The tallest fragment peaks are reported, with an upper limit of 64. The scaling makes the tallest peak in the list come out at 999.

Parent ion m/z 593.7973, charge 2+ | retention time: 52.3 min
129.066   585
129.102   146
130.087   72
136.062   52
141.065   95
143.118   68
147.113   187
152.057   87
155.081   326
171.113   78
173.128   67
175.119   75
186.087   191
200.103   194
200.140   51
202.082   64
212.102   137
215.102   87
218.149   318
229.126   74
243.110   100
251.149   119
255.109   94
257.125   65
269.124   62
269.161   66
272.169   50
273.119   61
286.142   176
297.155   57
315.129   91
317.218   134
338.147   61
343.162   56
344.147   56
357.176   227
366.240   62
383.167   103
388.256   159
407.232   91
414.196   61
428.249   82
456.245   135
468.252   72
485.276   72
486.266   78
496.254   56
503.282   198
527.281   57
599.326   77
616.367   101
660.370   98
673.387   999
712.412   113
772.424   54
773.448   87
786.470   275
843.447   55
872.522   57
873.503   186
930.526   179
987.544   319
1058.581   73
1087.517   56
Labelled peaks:
175.119 y1
215.102 b2
272.169 y2
344.147 b3
468.252 y4-NH3
485.276 y4
599.326 y5
712.412 y6
843.447 y7
1087.517 y9
Putative IDs:
* VDEMLNVNPR | 0.90
Modified residues: none; Molecular formula: C49H83N15O17S; Calculated monoisotopic mass: 1185.5812 Da; Mass error: -1.0 ppm; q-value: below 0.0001; Taxon: Cupriavidus metallidurans; Neutral mass: 1185.580 Da; Order not fixed by the main ion series: V7-N8
Likely interfering peptide: AGAGGSIGIDAVAK [z=2] - b2 129.066, y1 147.113, b3 200.103, y2 218.149, b4 257.125, y3 317.218, y4 388.256, y5 503.282, y6 616.367, y7 673.387, y8 786.470, y9 873.503, y10 930.526, y11 987.544, y12 1058.581

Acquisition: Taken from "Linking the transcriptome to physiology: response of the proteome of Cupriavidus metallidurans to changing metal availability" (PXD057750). Derived from Cupriavidus metallidurans CH34. Sample details: medium: Tris-buffered mineral salt medium with sodium gluconate. The peptides come from proteins digested with trypsin. Which instrument and fragmentation? Orbitrap Exploris 480 and HCD.